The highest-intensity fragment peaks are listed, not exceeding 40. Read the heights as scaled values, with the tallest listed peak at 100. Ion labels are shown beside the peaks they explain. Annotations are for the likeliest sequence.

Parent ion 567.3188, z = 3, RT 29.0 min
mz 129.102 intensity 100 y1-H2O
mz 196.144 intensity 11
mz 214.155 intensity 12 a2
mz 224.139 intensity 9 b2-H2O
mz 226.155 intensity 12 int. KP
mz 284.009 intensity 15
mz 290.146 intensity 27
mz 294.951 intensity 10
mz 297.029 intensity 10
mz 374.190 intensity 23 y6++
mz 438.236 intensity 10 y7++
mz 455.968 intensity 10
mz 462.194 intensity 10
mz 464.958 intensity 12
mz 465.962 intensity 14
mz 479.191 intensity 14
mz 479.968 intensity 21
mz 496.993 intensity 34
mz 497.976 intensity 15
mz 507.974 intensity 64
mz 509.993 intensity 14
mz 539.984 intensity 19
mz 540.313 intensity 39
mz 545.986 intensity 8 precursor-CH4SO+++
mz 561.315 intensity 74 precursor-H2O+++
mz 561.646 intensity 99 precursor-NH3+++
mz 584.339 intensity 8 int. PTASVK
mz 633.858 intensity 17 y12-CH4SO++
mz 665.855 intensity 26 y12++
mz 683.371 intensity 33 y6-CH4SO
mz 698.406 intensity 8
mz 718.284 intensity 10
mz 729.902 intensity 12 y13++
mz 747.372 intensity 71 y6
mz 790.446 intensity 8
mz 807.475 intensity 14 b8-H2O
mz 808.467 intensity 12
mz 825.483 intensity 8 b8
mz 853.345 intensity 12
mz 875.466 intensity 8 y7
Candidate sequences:
- QLKPTASVKPVQM(+15.99)EK | 0.90
Mods: oxidation on M13 | Elemental formula: C74H130N20O23S | Calculated monoisotopic mass: 1698.9338 Da | Precursor error: +0.4 ppm | Matched intensity: 58% | Cleavages seen: 4 of 14 | From protein: G2/mitotic-specific cyclin-B2 (CCNB2, O95067) | Measured neutral mass: 1698.935 Da

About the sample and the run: Taxon: Homo sapiens. Protein cleavage by trypsin. Fragmented using HCD.